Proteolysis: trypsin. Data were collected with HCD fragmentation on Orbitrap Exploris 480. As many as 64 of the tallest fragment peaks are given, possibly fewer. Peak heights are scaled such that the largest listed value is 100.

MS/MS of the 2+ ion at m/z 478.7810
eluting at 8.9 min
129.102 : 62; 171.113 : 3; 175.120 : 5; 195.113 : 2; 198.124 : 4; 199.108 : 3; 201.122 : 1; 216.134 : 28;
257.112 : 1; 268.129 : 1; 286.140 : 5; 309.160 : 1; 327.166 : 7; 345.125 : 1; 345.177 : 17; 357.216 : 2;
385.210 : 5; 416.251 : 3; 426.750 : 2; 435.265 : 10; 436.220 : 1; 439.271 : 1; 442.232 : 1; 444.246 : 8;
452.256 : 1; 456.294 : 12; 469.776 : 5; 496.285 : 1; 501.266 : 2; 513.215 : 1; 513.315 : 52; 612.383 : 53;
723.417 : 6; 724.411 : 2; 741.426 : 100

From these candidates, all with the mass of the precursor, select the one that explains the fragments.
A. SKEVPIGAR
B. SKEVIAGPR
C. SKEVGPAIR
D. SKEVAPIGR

C, SKEVGPAIR. Looking at matched b and y ions, we get 8 for A, 8 for B, 10 for C and 8 for D.

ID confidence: very strong
Labelled peaks: 741.426 y7, 612.383 y6, 513.315 y5, 216.134 b2, 345.177 b3, 456.294 y4, 435.265 y8++, 444.246 b4, 327.166 b3-H2O, 723.417 y7-H2O, 175.120 y1, 469.776 parent-H2O++, 286.140 int(EVG), 198.124 b2-H2O, 416.251 a4, 199.108 b2-NH3, 501.266 b5, 426.750 y8-NH3++, 357.216 int(KEV), 268.129 int(EVG-H2O), 496.285 y5-NH3, 439.271 y4-NH3